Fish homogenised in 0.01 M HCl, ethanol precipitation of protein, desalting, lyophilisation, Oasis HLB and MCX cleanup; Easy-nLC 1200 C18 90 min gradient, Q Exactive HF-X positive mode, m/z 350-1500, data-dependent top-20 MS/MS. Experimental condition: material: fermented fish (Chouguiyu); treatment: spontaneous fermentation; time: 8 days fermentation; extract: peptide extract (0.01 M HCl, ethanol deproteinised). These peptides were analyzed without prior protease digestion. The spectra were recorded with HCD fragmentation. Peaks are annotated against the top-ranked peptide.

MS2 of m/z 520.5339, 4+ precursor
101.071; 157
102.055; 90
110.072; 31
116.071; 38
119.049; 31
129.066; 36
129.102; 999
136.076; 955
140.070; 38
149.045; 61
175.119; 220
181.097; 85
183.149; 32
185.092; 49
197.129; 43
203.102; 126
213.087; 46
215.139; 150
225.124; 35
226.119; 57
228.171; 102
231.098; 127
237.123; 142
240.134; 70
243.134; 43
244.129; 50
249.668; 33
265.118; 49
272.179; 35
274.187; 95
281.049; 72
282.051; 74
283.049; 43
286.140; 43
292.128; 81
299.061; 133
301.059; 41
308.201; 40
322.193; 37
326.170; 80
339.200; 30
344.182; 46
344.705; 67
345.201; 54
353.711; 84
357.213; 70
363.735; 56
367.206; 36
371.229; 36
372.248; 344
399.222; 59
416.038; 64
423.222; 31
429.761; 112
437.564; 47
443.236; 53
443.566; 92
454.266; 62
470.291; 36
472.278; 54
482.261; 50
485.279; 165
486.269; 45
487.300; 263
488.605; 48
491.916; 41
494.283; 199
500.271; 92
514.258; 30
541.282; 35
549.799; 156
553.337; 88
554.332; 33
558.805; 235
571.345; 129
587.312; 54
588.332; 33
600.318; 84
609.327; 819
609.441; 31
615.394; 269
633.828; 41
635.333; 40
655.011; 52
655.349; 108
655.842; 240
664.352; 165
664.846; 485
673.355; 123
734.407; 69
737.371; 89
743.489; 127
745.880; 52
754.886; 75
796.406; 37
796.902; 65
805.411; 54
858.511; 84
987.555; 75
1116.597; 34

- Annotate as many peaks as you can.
  175.119 = y1; 274.187 = y2; 487.300 = y4; 615.394 = y5; 308.201 = y5++; 743.489 = y6; 372.248 = y6++; 858.511 = y7; 429.761 = y7++; 987.555 = y8; 494.283 = y8++; 1116.597 = y9; 558.805 = y9++; 609.327 = y10++; 673.355 = y11++; 754.886 = y12++; 805.411 = y13++; 228.171 = b2; 357.213 = b3; 571.345 = b5; 734.407 = b6; 482.261 = b8++; 363.735 = y6-NH3++; 485.279 = y8-H2O++; 549.799 = y9-H2O++; 600.318 = y10-H2O++; 664.352 = y11-H2O++; 664.846 = y11-NH3++; 745.880 = y12-H2O++; 796.406 = y13-H2O++; 339.200 = b3-H2O; 553.337 = b5-H2O; 423.222 = b7-NH3++; 197.129 = LT-H2O internal; 203.102 = TE-CO internal; 213.087 = TE-H2O internal; 215.139 = LT internal; 225.124 = EL-H2O internal; 231.098 = TE internal; 237.123 = TY-CO internal; 243.134 = EL internal; 244.129 = DK internal; 265.118 = TY internal; 292.128 = YQ internal; 326.170 = ELT-H2O internal; 344.182 = ELT internal; 371.229 = KEL internal; 472.278 = KELT internal; 486.269 = DKKN internal; 101.071 = immonium Q; 102.055 = immonium E; 136.076 = immonium Y; 796.902 = y13-H2O++ iso1

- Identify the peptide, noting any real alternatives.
  VKELTYQTEEDKKNVVR (prob. 0.99)